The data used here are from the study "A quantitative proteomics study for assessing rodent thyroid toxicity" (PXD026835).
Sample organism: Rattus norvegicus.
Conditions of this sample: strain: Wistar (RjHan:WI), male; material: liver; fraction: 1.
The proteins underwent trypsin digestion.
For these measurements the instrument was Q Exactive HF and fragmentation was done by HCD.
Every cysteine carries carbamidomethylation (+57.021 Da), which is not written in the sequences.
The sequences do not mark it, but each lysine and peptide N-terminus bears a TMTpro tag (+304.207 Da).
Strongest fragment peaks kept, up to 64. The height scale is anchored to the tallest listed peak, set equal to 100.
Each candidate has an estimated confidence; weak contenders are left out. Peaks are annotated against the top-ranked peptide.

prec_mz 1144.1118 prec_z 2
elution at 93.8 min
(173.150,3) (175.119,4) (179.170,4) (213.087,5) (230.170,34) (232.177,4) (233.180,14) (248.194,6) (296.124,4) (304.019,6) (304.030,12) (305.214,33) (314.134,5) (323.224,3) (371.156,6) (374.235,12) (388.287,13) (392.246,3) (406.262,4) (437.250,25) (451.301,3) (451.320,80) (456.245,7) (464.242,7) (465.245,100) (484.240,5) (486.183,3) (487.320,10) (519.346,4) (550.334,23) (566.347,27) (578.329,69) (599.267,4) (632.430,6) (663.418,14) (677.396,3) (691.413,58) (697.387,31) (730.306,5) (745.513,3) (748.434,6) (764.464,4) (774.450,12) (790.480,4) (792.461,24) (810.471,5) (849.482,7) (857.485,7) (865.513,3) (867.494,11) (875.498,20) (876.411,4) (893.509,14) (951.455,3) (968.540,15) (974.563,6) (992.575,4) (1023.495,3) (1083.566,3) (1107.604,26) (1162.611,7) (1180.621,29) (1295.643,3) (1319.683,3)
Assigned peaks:
internal DP	213.087
internal PDT-H2O	296.124
whole tag	305.214
internal PDT	314.134
internal PDTG	371.156
a1+	437.250
y1+	451.320
b1+	465.245
internal PDTGI	484.240
a2+	550.334
y2+	566.347
b2+	578.329
a3+	663.418
b3+	691.413
y3+	697.387
a4+	764.464
b4-H2O+	774.450
b4+	792.461
y4+	810.471
y5-H2O+	849.482
a5+	865.513
y5+	867.494
b5-H2O+	875.498
b5+	893.509
y6+	968.540
b6-H2O+	974.563
b6+	992.575
y7+	1083.566
b7+	1107.604
y8-H2O+	1162.611
y8+	1180.621
y9+	1295.643
b9+	1319.683
Rank 1: CLLTTVDPDTGIMDK (very strong, 99%)
Modifications: only the fixed ones | Elemental formula: C86[13C]14H169N19[15N]4O32S2 | Cleavages seen: 14 of 14 | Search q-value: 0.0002 | Measured neutral mass: 2286.209 Da | Order not fixed by the main ion series: none